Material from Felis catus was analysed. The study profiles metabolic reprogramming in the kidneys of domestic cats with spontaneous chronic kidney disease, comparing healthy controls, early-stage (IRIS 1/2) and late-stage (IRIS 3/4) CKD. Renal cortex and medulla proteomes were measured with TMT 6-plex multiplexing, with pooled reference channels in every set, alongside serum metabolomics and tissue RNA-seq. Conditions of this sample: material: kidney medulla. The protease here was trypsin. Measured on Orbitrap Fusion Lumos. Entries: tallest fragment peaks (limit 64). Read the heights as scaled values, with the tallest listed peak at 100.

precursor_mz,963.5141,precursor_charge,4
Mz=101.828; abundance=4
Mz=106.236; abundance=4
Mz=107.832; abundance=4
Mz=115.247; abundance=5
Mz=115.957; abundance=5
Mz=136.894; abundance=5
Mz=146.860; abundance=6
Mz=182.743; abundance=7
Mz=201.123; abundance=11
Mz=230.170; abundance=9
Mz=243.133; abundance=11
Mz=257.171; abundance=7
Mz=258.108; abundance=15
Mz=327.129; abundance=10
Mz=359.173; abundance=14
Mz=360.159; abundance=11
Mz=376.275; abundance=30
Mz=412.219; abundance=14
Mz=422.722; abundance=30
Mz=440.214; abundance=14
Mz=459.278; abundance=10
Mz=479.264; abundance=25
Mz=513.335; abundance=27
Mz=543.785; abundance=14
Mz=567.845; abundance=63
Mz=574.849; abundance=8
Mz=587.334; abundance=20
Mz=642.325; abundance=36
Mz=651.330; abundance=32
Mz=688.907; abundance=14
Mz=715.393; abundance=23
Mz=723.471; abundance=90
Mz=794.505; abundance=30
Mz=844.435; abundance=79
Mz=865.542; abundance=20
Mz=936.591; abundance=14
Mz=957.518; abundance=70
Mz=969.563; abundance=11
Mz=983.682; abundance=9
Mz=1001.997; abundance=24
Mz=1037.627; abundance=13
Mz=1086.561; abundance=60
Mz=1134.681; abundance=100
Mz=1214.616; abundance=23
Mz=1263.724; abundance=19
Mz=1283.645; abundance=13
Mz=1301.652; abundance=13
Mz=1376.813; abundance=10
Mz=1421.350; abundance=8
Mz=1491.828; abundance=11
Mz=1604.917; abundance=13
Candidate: [+229.1629]-AASQQEIEQSIETLNMLMLDLEPTAAAPLHK[+229.1629] - 99%
Modified residues: a TMT 6/10/11-plex tag on the N-terminus and a TMT 6/10/11-plex tag on K31
Formula: C162[13C]8H282N40[15N]2O54S2
Calculated mass: 3850.0262 Da
Mass error: +0.3 ppm
Explained intensity: 75%
Backbone bonds with an ion: 19 of 30
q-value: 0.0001
From protein: Tensin 1 (TNS1, A0ABI7Y9K7)
Taxon: Felis catus
Order not fixed by the main ion series: A1-S3, I11-M18, T24-A25, P28-L29
Peaks accounted for: 1134.681 y9+ | 723.471 y4+ | 844.435 b6+ | 957.518 b7+ | 567.845 y9++ | 1086.561 b8+ | 376.275 y1+ | 794.505 y5+ | 513.335 y2+ | 1214.616 b9+ | 715.393 b5+ | 587.334 b4+ | 865.542 y6+ | 1263.724 y10+ | 258.108 int(QE) | 688.907 y11++ | 412.219 int(PTAAA) | 359.173 int(LNM) | 1604.917 y13+ | 1301.652 b10+ | 1037.627 y8+ | 1283.645 b10-H2O+ | 243.133 int(EI) | 201.123 int(SI) | 360.159 int(MLD) | 1491.828 y12+ | 459.278 b3+ | 1376.813 y11+ | 230.170 cleaved tag | 257.171 y2++